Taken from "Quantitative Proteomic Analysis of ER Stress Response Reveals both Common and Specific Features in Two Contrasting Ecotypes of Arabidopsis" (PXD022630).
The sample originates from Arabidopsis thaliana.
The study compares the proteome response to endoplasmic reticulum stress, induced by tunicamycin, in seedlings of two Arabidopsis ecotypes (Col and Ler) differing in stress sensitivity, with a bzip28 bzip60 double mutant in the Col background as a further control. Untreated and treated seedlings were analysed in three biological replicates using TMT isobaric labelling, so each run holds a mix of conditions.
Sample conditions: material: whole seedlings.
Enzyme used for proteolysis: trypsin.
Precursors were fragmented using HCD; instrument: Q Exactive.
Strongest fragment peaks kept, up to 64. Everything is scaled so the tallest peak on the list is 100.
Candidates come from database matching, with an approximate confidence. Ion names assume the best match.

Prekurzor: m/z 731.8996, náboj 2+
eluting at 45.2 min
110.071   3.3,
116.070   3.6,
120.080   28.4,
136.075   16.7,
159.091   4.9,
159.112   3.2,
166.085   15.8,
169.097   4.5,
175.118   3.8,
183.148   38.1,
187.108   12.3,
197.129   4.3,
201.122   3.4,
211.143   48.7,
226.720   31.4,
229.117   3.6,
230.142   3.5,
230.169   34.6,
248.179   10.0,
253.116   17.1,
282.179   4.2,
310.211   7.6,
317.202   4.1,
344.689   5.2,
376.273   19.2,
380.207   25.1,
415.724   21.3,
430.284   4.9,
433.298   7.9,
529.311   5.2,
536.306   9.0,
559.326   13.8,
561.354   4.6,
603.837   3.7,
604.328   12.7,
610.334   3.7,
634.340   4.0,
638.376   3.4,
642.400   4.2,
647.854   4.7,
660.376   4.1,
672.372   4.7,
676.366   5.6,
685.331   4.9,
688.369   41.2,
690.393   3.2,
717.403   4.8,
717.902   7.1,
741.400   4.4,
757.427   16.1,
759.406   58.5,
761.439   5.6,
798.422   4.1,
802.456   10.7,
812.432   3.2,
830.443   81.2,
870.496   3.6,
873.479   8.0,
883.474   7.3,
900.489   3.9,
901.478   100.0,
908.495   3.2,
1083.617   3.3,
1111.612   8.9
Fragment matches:
166.085  y1
253.116  y2
317.202  b1
430.284  b2
559.326  b3
688.369  b4
759.406  b5
830.443  b6
901.478  b7
1111.612  b9
757.427  y8-H2O
741.400  b5-H2O
812.432  b6-H2O
883.474  b7-H2O
660.376  a4
802.456  a6
873.479  a7
1083.617  a9
159.112  int VS-CO
169.097  int AP
183.148  int PL-CO
187.108  int VS
211.143  int PL
282.179  int APL
310.211  int PLV
120.080  imm(F)
230.169  cleaved tag
Top candidate: (tmt)-SLEEAAAPLVSF
Confidence: 99%
Mods: a TMT 6/10/11-plex tag on the N-terminus | Calculated mass: 1461.7918 Da | Bonds covered: 10 of 11 | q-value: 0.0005 | Source protein: Eukaryotic translation initiation factor 3 subunit E (TIF3E1, Q9C5Z3) | Precursor neutral mass: 1461.785 Da | Residues whose order the peaks leave open: P8-L9